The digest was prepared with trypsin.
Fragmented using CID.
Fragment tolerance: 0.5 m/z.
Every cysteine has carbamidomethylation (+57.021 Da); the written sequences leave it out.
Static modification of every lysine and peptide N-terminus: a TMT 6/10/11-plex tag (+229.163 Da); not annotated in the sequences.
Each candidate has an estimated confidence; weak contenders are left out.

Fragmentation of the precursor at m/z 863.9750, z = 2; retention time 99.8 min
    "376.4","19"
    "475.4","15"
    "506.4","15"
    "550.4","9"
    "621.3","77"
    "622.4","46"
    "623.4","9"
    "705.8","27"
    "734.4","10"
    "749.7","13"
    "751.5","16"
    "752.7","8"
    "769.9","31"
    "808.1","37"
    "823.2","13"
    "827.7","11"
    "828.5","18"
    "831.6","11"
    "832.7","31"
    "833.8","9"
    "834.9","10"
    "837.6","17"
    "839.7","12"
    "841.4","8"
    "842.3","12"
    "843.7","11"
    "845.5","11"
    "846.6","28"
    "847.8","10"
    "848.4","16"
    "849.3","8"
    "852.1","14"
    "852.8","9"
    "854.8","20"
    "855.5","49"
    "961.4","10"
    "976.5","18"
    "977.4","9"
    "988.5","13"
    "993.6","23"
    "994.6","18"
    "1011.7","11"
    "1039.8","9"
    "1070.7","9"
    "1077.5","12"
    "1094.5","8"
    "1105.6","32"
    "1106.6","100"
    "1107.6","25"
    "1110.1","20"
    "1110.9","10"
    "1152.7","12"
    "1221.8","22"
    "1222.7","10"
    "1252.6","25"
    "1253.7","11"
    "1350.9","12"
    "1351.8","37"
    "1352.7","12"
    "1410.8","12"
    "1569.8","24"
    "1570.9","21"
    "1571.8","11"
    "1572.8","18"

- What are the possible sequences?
  FEDINQEFVK
Estimated probability: 0.99

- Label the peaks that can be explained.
  376.4 -> y1; 475.4 -> y2; 506.4 -> b2; 621.3 -> b3; 734.4 -> b4; 751.5 -> y4; 848.4 -> b5; 849.3 -> b5 iso1; 976.5 -> b6; 977.4 -> b6 iso1; 993.6 -> y6; 994.6 -> y6 iso1; 1105.6 -> b7; 1106.6 -> y7; 1107.6 -> y7 iso1; 1221.8 -> y8; 1222.7 -> y8 iso1; 1252.6 -> b8; 1253.7 -> b8 iso1; 1350.9 -> y9; 1351.8 -> b9; 1352.7 -> b9 iso1

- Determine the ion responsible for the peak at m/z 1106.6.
  The signal at m/z 1106.6 is annotated y7: the last 7 residues (INQEFVK), charge 1+.